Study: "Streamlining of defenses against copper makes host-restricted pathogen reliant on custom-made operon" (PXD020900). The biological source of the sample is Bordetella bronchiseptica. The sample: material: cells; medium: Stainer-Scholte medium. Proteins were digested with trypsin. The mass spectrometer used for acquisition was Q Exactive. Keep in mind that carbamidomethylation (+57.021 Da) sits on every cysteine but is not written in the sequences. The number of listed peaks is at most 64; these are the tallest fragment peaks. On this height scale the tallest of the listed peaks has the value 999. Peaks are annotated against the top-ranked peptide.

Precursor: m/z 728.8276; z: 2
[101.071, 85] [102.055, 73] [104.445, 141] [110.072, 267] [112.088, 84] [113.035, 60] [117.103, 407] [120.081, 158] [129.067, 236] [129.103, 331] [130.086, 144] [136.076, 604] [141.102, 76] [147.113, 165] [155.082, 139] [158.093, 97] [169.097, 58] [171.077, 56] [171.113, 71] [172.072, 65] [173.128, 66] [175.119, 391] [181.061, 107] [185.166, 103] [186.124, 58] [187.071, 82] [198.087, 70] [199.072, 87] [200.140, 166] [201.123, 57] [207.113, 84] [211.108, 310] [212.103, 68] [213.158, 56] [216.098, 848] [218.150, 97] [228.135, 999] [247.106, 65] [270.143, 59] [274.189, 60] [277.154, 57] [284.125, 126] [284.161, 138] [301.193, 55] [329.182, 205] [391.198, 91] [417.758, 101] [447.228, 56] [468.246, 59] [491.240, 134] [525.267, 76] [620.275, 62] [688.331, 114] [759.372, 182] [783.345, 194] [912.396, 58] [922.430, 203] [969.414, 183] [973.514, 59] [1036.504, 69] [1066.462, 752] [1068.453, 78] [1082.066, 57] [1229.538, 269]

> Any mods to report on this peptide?
No modifications to list.

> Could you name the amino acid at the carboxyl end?
Residue: arginine (R).

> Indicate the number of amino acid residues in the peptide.
Length: 12 residues.

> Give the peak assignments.
175.12 y1, 491.24 y4, 783.35 y6, 912.40 y7, 969.41 y8, 1066.46 y9, 228.14 b2, 391.20 b3, 158.09 y1-NH3, 211.11 b2-NH3, 200.14 a2, 155.08 int PG, 187.07 int GE, 284.13 int PGE, 101.07 Q immonium, 102.06 E immonium, 112.09 R-NH3 immonium, 136.08 Y immonium

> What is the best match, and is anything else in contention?
VQYPGEYEAMNR (near certain, 99%)

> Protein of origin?
Malate/L-lactate dehydrogenase (L490_4348, A0ABR4RLL8), residues 307 to 318.

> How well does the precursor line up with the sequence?
Computed m/z 728.8299, giving -3.2 ppm error.

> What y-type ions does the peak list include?
y1, y4, y6, y7, y8 and y9.